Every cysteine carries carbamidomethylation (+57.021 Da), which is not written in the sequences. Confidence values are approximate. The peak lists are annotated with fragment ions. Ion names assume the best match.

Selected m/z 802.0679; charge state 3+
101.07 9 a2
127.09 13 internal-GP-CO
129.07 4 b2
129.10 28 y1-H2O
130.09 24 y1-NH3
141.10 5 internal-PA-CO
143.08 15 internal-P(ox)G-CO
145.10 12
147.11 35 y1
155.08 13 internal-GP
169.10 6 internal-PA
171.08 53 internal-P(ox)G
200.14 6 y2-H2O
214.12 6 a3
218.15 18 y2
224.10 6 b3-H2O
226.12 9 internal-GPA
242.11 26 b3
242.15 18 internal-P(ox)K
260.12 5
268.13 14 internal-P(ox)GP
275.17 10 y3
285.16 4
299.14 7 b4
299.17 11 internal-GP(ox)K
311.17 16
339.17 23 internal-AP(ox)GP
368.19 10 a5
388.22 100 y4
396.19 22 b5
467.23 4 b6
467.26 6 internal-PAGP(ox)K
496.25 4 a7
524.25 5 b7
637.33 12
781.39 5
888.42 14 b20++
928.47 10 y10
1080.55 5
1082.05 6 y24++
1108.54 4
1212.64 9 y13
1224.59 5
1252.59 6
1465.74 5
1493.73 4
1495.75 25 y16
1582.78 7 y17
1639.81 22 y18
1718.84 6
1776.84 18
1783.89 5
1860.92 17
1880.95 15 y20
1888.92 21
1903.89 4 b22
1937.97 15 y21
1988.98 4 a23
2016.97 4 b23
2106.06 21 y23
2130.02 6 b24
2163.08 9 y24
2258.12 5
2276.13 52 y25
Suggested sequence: GAP(ox)GPAGP(ox)KGSPGEAGRP(ox)GEAGLP(ox)GAK
Certainty: 0.70
Close rivals: GAP(ox)GPAGPKGSP(ox)GEAGRP(ox)GEAGLP(ox)GAK, 0.05
These differ only in where the modification sits.
Measured neutral mass: 2403.182 Da

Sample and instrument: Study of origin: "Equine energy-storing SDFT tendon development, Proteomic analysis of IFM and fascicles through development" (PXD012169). Species: Equus caballus. Sample conditions: material: superficial digital flexor tendon fascicles. The peptides result from digestion with trypsin. Spectra from Q Exactive.